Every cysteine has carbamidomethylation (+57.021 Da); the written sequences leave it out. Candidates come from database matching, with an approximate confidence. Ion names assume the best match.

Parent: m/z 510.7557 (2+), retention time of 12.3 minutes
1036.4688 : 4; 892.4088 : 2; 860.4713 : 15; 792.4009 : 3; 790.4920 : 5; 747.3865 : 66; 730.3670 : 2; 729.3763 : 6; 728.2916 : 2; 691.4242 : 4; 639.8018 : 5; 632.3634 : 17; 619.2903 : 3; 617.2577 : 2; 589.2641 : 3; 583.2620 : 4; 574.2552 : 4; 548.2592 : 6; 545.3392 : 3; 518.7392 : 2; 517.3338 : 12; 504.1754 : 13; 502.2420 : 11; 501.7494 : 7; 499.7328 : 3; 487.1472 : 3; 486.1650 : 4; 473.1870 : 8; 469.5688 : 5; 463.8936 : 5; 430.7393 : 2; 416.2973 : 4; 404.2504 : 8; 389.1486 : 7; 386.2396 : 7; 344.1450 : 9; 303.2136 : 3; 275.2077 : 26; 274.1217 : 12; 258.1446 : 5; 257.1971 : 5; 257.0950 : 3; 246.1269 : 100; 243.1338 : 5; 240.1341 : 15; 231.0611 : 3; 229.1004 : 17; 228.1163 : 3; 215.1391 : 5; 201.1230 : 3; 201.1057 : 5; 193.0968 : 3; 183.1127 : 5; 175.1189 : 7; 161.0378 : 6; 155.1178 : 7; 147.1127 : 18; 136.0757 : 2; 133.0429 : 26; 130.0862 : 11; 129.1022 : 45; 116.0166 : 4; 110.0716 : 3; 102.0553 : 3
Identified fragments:
y1 147.1127
y2 275.2077
y3 404.2504
y4 517.3338
y5 632.3634
y6 747.3865
y7 860.4713
y7++ 430.7393
b2 274.1217
b3 389.1486
b4 504.1754
b5 617.2577
y1-H2O 129.1022
y1-NH3 130.0862
y2-H2O 257.1971
y3-H2O 386.2396
y6-H2O 729.3763
y6-NH3 730.3670
b4-H2O 486.1650
b6-H2O 728.2916
a1 133.0429
a2 246.1269
a5 589.2641
p-H2O++ 501.7494
p-NH3++ 502.2420
IE-CO internal 215.1391
DD internal 231.0611
EK-H2O internal 240.1341
IE internal 243.1338
EK internal 258.1446
LDD internal 344.1450
DDIE internal 473.1870
immonium E 102.0553
Possible peptides: {"CLDDIEKK": 0.99}
Mods: only the fixed ones; Formula: C42H73N11O16S; Calculated mass: 1019.4957 Da; Protein: Dystrophin (DMD, P11532); Taxon: Homo sapiens; Neutral mass: 1019.497 Da; Order not fixed by the main ion series: none

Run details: Biological source: Homo sapiens. Recorded for this sample: material: right atrium biopsy; clinical group: mitral valve regurgitation; fraction: 7. The proteins were cleaved with trypsin. Note that the data were acquired on Q Exactive with HCD fragmentation.